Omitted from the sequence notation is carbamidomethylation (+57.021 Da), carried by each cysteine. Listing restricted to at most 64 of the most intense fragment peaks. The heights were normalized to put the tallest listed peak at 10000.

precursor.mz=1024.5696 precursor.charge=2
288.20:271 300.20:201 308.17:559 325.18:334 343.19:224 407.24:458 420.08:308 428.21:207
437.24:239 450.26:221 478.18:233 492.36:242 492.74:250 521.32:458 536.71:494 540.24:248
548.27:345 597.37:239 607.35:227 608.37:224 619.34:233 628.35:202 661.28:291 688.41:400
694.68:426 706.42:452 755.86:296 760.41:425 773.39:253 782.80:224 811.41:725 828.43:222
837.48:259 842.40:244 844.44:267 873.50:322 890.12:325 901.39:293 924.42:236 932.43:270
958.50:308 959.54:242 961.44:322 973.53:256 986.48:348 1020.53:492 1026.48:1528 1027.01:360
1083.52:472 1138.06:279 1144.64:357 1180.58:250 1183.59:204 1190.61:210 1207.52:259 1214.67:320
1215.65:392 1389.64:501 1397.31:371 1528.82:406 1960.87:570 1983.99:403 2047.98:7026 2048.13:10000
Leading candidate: AVHVLSVQPLCLENLSLR, probability 0.90
Formula: C90H154N26O26S
Calculated mass: 2047.1248 Da
Precursor error: -0.1 ppm
Explained intensity: 9%
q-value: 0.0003
From protein: Ran guanine nucleotide release factor (Rangrf, Q9JIB0)
Precursor neutral mass: 2047.125 Da
Stretches of unproven order: A1-H3, P9-S16, L17-R18
Peaks accounted for: 288.20 = y2, 308.17 = b3, 407.24 = b4, 607.35 = b6, 688.41 = b7-H2O, 706.42 = b7, 828.43 = b15-H2O++, 1214.67 = y10, 1528.82 = y13

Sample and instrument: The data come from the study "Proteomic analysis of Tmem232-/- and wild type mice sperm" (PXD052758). The sample was sourced from Mus musculus. Sample conditions: material: sperm from caudal epididymis; time: 8 weeks old; multiplexed genotypes: Tmem232 knockout and wild type. Peptides were generated by digestion with trypsin. MS/MS acquired on timsTOF Pro. Where isotope peaks gave a fragment's charge, it was converted to its singly charged m/z.